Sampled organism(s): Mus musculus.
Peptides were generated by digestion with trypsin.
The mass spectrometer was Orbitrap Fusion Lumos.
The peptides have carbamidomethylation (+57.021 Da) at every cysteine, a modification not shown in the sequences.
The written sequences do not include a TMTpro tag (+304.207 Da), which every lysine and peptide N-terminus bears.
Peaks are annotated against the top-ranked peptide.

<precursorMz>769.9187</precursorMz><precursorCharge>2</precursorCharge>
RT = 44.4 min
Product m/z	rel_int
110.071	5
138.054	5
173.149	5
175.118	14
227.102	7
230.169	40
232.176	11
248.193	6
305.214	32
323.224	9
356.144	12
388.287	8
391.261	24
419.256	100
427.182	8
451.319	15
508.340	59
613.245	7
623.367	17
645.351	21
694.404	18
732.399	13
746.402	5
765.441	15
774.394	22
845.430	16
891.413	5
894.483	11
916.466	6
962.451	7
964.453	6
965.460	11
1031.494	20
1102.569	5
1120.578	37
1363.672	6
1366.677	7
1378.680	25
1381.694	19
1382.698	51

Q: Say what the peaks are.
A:
451.319 y1 +K
508.340 y2 +G
623.367 y3 +D
694.404 y4 +A
765.441 y5 +A
894.483 y6 +E
1120.578 y8 +PE
419.256 b1 +N
645.351 b3 +PE
774.394 b4 +E
845.430 b5 +A
916.466 b6 +A
1031.494 b7 +D
1102.569 y8-H2O
391.261 a1
746.402 a4
227.102 internal-PE
356.144 internal-PEE
427.182 internal-PEEA
613.245 internal-PEEAAD
305.214 tag ion

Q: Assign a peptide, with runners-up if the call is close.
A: NPEEAADGK
Certainty: confident

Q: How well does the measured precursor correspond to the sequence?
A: The calculated m/z equals 769.9189; accordingly, the error equals -0.3 ppm.

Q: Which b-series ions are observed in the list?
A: b1, b3, b4, b5, b6 and b7.